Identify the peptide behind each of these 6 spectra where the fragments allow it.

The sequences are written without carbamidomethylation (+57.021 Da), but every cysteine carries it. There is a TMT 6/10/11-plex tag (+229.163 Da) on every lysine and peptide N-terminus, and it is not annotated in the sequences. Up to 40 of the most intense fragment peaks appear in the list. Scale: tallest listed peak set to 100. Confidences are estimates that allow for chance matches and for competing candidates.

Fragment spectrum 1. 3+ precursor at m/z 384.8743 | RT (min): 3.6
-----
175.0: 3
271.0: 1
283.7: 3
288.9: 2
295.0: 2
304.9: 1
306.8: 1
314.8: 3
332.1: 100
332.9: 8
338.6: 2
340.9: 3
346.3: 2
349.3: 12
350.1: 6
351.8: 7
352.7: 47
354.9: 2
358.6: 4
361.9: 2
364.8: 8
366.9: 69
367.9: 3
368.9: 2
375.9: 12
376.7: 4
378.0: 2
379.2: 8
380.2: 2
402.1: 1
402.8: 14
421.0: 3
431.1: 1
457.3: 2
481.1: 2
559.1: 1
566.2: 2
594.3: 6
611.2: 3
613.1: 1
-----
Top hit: not identified

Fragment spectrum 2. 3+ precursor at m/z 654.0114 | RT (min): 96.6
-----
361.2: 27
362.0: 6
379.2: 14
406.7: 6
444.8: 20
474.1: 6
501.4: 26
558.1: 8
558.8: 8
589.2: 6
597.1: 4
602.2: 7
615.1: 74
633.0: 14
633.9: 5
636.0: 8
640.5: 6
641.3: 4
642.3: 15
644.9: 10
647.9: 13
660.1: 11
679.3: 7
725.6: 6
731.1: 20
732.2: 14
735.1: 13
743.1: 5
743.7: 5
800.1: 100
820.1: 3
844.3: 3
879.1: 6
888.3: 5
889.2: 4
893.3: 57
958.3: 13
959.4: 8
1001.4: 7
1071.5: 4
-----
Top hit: no confident match

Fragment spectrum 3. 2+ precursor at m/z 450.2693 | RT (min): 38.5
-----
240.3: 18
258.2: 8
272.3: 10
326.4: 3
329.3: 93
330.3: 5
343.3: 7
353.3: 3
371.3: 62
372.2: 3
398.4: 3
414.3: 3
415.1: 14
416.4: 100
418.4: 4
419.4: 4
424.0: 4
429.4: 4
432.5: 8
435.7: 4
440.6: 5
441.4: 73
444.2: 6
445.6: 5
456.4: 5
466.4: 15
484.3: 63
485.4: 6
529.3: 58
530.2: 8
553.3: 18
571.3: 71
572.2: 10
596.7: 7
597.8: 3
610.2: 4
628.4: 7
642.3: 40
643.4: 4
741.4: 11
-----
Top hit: no peptide assigned

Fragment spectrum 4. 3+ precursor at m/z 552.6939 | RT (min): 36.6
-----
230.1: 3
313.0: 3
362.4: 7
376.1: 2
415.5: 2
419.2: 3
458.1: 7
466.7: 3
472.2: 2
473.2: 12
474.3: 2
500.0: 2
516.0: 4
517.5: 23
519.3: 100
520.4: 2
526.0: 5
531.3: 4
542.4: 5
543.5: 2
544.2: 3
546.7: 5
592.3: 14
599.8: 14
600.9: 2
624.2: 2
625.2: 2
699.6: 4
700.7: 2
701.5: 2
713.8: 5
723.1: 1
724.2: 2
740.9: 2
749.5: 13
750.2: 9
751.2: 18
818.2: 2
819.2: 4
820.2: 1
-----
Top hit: SAPILDKPK
Posterior probability: 25%
Assignments:
473.2: y2 or y4(2+)
592.3: b7(2+)

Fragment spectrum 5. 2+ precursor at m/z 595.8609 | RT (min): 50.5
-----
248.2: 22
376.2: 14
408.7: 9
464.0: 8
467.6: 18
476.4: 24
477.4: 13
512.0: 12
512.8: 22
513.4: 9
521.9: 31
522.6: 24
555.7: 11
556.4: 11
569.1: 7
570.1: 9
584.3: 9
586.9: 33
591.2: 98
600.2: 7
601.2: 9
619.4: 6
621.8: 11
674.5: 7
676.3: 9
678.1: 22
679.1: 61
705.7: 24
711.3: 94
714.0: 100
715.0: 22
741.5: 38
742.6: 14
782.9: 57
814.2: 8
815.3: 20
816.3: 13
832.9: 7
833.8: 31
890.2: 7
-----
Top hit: EAGNLTK
Posterior probability: 20%
Alternative assignments: ASPQTTK (15%); AQGDLTK (15%)
The evidence is split between these peptides.
Assignments (first sequence):
376.2: y1
584.3: b4-17
586.9: precursor-18(2+)
601.2: b4
815.3: b6
816.3: b6+i

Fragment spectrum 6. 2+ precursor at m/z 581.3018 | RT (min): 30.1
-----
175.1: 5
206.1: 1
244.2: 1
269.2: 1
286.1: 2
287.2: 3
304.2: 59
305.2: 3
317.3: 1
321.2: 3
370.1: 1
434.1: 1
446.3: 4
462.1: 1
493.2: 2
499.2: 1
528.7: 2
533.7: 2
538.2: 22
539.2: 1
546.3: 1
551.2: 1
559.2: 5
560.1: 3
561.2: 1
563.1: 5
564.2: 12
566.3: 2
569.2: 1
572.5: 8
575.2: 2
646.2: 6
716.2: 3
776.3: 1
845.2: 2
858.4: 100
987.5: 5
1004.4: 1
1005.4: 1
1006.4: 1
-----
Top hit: SEISPDER
Posterior probability: 85%
Precursor error: +1.2 ppm
Matched intensity: 71%
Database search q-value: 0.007
Assignments:
175.1: y1
286.1: y2-18
287.2: y2-17
304.2: y2
446.3: b2
559.2: b3
572.5: precursor-18(2+)
646.2: b4
716.2: y6
845.2: y7
858.4: b6
987.5: b7

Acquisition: The sample was obtained from Mus musculus. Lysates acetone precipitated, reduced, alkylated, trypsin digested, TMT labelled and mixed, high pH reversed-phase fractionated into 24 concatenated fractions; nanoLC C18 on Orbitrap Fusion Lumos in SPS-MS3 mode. Digested with trypsin. The method of fragmentation was CID. Low-resolution MS/MS; allow 0.5 m/z on fragment masses.